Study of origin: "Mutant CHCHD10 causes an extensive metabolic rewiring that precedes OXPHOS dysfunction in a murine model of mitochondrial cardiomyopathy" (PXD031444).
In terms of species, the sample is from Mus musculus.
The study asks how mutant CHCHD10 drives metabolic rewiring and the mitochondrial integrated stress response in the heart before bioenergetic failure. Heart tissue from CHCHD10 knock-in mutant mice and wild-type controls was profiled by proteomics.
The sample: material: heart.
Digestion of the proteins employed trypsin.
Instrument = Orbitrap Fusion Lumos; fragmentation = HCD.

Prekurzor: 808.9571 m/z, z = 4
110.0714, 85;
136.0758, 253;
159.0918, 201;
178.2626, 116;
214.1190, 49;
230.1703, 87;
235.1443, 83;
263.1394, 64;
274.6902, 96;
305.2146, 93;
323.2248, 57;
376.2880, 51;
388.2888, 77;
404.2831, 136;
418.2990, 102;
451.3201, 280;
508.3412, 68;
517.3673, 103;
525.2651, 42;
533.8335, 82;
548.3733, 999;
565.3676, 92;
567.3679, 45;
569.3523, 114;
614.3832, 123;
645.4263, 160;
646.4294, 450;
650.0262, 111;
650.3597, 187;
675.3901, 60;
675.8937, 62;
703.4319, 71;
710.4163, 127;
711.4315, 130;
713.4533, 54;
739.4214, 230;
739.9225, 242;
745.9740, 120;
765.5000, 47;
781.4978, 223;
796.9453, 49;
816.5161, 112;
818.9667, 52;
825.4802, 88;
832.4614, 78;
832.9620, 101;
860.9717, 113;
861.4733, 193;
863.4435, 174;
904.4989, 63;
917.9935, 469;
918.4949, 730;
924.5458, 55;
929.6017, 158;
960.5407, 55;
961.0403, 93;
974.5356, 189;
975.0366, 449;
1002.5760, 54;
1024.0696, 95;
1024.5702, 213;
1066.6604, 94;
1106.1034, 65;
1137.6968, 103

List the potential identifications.
(tmtpro)-LVEGILHAPDAGWGNLVYVVNYPK(tmtpro) (99%)

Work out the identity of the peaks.
110.0714,H immonium
136.0758,Y immonium
159.0918,W immonium
214.1190,internal-VN
235.1443,internal-VY-CO
263.1394,internal-VY
274.6902,y2^2+
305.2146,whole tag
418.2990,b1
451.3201,y1
517.3673,b2
533.8335,b7^2+
548.3733,y2
569.3523,b8^2+
675.3901,b10^2+
675.8937,b10^2+ M+1
703.4319,b4
711.4315,y3
739.4214,b12^2+
739.9225,b12^2+ M+1
816.5161,b5
825.4802,y4
832.4614,b13^2+
832.9620,b13^2+ M+1
860.9717,b14^2+
861.4733,b14^2+ M+1
917.9935,b15^2+
918.4949,b15^2+ M+1
924.5458,y5
929.6017,b6
974.5356,b16^2+
1024.0696,b17^2+
1024.5702,b17^2+ M+1
1066.6604,b7
1137.6968,b8

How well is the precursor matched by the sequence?
Theoretical m/z 808.9558; mass error +1.6 ppm.

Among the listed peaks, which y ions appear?
y1, y2, y3, y4 and y5.

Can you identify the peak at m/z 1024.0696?
m/z: 1024.0696 | Ion: b17^2+ | Description: the first 17 residues (LVEGILHAPDAGWGNLV), charge 2+